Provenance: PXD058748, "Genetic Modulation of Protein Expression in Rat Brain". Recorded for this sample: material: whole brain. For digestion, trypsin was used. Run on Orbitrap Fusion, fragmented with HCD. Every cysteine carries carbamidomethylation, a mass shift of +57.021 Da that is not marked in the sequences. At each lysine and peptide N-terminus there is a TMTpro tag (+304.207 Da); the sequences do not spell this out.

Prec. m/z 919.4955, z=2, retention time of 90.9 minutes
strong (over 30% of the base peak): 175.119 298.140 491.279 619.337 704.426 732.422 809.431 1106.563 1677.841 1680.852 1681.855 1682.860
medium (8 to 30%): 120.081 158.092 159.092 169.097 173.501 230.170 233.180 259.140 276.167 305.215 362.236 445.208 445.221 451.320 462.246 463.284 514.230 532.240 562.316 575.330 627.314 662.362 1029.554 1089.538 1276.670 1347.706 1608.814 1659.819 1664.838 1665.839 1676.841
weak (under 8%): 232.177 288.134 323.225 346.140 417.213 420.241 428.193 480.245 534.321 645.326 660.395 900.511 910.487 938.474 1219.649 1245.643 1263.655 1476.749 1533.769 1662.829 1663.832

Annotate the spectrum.
175.119: y1 +R
276.167: y2 +T
462.246: y3 +W
575.330: y4 +I
662.362: y5 +S
809.431: y6 +F
938.474: y7 +E
1106.563: y9 +PA
1219.649: y10 +I
1276.670: y11 +G
1347.706: y12 +A
1476.749: y13 +E
362.236: b1 +G
491.279: b2 +E
562.316: b3 +A
619.337: b4 +G
732.422: b5 +I
900.511: b7 +PA
1029.554: b8 +E
1263.655: b10 +FS
158.092: y1-NH3
259.140: y2-NH3
445.221: y3-NH3
1089.538: y9-NH3
1245.643: b10-H2O
463.284: a2
534.321: a3
704.426: a5
910.487: precursor-H2O 2+
169.097: internal PA
288.134: internal WT
298.140: internal PAE
445.208: internal PAEF
532.240: internal PAEFS
645.326: internal PAEFSI
120.081: imm. F
159.092: imm. W
305.215: tag ion

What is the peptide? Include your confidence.
- GEAGIPAEFSIWTR: very high, 99%

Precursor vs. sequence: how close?
Calculated m/z 919.4920 implies an error of +3.8 ppm.

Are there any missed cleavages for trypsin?
Zero.

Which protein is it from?
Filamin B (Flnb, A0A0G2JXT8), residues 2206 to 2219.